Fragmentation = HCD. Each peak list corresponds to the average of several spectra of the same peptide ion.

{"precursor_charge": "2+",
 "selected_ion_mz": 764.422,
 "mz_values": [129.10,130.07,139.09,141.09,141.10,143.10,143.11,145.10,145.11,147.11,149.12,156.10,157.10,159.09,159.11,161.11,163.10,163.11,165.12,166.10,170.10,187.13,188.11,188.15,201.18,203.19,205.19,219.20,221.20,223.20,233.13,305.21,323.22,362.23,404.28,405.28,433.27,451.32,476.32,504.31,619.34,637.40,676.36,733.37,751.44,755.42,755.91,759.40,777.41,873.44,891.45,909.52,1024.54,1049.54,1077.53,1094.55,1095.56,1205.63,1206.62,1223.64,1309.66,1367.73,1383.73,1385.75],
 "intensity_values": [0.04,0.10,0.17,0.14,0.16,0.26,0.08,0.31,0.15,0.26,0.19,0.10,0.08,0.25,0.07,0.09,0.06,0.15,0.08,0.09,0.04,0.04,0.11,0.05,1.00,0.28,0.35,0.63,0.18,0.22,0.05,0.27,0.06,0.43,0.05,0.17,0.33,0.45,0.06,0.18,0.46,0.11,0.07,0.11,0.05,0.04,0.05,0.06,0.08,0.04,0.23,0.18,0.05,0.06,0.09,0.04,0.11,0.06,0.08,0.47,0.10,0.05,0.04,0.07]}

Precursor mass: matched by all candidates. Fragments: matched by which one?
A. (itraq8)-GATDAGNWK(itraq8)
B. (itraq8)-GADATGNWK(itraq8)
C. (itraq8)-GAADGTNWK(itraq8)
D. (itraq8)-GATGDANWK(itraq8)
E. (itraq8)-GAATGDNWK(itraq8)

Candidate C: (itraq8)-GAADGTNWK(itraq8).

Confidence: 0.99
Explained peaks: 159.09 imm W, 305.21 whole tag, 362.23 b1, 405.28 a2, 433.27 b2, 451.32 y1, 476.32 a3, 504.31 b3, 619.34 b4, 637.40 y2, 676.36 b5, 751.44 y3, 755.42 prec-H2O(2+), 755.91 prec-NH3(2+), 759.40 b6-H2O, 777.41 b6, 873.44 b7-H2O, 891.45 b7, 909.52 y5, 1024.54 y6, 1049.54 a8, 1077.53 b8